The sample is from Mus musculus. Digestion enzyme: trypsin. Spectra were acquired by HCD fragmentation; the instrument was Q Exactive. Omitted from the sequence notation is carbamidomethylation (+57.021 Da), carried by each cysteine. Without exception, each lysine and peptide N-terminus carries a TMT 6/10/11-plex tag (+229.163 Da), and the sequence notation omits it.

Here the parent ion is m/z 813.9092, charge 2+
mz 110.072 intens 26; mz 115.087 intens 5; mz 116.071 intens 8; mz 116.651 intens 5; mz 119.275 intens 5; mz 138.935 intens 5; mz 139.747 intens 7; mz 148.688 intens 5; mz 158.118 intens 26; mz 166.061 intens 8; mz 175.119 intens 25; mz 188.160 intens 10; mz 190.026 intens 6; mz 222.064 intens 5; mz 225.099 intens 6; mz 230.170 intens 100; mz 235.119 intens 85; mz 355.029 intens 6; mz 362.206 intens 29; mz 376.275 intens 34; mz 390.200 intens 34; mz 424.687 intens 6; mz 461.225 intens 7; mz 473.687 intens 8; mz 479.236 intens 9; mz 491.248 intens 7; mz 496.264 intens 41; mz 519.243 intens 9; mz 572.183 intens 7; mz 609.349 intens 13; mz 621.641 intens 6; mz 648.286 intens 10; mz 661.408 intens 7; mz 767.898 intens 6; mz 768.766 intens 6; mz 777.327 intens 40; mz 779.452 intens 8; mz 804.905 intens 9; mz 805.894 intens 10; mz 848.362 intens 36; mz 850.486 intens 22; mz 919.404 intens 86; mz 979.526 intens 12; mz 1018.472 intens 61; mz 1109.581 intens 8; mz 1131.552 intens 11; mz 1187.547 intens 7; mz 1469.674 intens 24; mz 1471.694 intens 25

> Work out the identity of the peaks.
H immonium 110.072, y1 175.119, internal HS 225.099, cleaved tag 230.170, internal PH 235.119, a1 362.206, b1 390.200, y4-NH3 479.236, a2 491.248, y4 496.264, b2 519.243, y5 609.349, b3 648.286, b4 777.327, y7 779.452, prec-H2O 2+ 804.905, b5 848.362, y8 850.486, b6 919.404, y9 979.526, b7 1018.472, b8 1131.552

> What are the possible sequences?
CEEEAAVLPHSR
Estimated confidence: 0.99

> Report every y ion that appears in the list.
y1, y4, y5, y7, y8 and y9.